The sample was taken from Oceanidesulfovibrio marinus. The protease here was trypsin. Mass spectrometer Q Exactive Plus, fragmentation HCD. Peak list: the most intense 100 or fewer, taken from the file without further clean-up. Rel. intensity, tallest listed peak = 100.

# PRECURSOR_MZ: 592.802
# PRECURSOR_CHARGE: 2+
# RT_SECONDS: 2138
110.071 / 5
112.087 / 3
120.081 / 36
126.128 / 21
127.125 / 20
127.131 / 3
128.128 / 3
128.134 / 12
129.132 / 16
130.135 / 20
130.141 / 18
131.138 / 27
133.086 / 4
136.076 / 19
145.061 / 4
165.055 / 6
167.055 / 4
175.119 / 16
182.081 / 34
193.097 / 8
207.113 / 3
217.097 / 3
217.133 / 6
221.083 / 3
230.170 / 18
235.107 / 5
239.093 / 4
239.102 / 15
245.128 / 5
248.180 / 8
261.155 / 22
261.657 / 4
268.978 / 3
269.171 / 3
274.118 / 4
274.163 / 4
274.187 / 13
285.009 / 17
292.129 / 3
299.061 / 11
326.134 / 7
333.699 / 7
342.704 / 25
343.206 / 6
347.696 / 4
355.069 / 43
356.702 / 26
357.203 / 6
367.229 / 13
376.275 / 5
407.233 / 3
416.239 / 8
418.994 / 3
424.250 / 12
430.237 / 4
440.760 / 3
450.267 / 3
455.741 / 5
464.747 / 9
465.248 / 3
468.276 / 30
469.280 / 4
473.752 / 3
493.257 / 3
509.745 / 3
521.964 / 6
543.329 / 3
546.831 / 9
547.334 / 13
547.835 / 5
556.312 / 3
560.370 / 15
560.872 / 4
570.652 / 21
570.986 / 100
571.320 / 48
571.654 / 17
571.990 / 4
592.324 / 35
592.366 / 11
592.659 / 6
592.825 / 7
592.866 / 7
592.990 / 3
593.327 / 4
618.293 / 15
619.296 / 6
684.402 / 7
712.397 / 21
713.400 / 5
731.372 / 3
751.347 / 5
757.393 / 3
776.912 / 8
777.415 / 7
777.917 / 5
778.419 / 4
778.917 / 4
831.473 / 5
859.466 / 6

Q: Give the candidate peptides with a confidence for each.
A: [+229.1629]-HTPFFSGY (confidence 98%)

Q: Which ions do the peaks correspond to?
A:
F immonium 120.081
y1 182.081
b2 468.276
reporter ion 131.138
b4^2+ 356.702
b4 712.397
reporter ion 126.128
reporter ion 130.135
reporter ion 127.125
Y immonium 136.076
reporter ion 130.141
cleaved tag 230.170
reporter ion 129.132
y2 239.102
b1 367.229
reporter ion 128.134
b6-H2O^2+ 464.747
y3 326.134
a4 684.402
b4^2+ 13C 357.203
b5 859.466
b4 13C 713.400
a5 831.473
H immonium 110.071
int(FSG-H2O) 274.118
b4-H2O^2+ 347.696
b2 13C 469.280
b5^2+ 430.237
b2-H2O 450.267
reporter ion 127.131
b6^2+ 473.752
b6-H2O^2+ 13C 465.248
reporter ion 128.128
int(FSG) 292.129
b7-H2O^2+ 493.257